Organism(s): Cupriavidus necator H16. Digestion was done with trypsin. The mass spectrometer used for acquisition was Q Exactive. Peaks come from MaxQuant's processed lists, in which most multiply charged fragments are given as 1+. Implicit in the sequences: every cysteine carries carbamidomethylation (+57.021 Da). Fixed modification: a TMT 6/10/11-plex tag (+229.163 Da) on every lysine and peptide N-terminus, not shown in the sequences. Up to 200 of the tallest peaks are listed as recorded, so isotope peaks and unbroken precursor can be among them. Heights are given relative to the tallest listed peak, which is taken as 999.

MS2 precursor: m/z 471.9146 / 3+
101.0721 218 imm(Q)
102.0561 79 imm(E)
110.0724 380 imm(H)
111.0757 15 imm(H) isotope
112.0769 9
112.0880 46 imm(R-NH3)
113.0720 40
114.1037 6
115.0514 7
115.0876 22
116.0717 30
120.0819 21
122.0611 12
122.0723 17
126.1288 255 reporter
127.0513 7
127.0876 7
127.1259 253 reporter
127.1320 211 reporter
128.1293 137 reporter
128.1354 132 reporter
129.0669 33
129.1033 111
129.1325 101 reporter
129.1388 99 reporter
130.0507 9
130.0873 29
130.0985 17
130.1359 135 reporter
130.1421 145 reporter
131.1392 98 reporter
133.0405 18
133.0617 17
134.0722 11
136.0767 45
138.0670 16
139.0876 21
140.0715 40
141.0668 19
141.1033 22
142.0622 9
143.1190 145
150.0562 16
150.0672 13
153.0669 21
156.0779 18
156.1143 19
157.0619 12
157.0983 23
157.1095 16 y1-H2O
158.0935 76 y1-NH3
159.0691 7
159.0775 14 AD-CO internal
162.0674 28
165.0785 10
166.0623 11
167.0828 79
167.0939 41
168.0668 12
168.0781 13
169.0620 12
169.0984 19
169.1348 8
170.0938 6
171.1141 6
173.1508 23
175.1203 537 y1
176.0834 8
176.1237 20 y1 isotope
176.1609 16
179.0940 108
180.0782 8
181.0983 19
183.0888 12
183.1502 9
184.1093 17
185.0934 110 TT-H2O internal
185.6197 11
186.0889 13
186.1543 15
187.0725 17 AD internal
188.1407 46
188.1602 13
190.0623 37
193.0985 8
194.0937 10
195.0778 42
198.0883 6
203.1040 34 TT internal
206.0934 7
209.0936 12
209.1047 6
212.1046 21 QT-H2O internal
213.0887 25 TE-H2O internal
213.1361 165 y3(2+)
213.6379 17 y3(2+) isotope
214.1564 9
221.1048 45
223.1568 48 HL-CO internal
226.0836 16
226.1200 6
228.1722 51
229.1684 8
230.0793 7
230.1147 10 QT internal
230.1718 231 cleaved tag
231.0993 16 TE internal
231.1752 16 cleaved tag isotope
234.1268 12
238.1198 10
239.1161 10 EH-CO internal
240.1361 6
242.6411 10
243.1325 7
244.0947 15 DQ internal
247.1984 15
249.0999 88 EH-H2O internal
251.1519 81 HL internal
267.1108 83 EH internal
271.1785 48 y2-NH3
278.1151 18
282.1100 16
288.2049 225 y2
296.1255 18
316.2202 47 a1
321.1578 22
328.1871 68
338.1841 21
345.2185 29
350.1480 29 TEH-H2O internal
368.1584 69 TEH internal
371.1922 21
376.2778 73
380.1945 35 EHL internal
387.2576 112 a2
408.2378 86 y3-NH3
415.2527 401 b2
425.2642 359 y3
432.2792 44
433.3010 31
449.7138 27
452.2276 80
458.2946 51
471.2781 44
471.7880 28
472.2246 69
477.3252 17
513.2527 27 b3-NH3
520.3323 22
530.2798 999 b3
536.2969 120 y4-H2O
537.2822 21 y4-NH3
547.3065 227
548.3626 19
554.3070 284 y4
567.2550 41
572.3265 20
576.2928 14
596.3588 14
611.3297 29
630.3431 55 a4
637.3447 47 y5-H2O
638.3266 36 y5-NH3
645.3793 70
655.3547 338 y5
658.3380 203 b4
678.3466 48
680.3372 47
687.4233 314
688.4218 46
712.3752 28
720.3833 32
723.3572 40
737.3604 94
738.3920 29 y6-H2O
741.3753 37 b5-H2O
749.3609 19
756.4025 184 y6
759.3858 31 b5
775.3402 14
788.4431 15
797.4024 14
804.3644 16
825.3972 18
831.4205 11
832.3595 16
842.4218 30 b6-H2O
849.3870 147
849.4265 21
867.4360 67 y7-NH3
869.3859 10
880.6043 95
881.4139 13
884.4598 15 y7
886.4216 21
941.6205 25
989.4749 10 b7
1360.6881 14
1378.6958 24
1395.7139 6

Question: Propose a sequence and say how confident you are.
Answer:
#1 NADQTTEHLR - 99%

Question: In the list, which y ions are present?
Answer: y1, y2, y3, y4, y5, y6 and y7.

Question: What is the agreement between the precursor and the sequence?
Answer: Compared with the calculated m/z (471.9143), the error amounts to +0.6 ppm.

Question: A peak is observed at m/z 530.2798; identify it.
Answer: The ion b3 gives the peak at m/z 530.2798; it corresponds to the first 3 residues (NAD), charge 1+.

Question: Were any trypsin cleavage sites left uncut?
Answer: Missed cleavages: none.